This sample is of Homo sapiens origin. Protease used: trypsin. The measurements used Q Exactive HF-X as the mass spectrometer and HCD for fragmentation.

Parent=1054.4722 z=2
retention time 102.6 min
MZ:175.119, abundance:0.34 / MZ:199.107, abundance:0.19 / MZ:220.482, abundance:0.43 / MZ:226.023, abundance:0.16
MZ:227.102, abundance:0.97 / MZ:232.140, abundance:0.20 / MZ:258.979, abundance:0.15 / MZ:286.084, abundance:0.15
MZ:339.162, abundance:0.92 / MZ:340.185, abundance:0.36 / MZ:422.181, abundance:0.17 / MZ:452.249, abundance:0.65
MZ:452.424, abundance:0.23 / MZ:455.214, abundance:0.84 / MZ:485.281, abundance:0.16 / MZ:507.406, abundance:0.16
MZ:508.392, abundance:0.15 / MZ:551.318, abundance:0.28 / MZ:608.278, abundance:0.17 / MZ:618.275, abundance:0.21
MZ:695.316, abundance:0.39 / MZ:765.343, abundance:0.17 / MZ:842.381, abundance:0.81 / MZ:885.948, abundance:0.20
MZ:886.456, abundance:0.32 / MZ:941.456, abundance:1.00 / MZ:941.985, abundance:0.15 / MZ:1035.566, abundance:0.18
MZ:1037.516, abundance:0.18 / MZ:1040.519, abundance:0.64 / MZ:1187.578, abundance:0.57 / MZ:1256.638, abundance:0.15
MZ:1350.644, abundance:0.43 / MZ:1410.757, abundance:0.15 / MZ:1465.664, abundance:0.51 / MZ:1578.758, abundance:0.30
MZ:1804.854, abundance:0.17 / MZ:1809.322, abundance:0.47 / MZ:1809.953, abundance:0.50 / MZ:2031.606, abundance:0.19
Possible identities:
1. EACPELDYFVVFSSVSCGR (prob. 0.99)
PTMs: none
Elemental formula: C93H138N22O30S2
Theoretical neutral mass: 2106.9391 Da
Error: -4.4 ppm
Intensity explained: 60%
Bonds covered: 13 of 18
Protein's organism: Homo sapiens
Observed mass: 2106.930 Da
Residues the ladder does not order: E1-C3, P4-E5, S14-V15, S16-C17
Fragment ions: y9 941.456, int. PE 227.102, int. PELD 455.214, y8 842.381, y10 1040.519, y11 1187.578, y13 1465.664, y12 1350.644, y7 695.316, int. PEL 340.185, y1 175.119, y14 1578.758, int. PELDY 618.275, y2 232.140, int. PE-CO 199.107, y16 1804.854, y4 422.181, int. PELDYF 765.343, y6 608.278, b3-H2O 286.084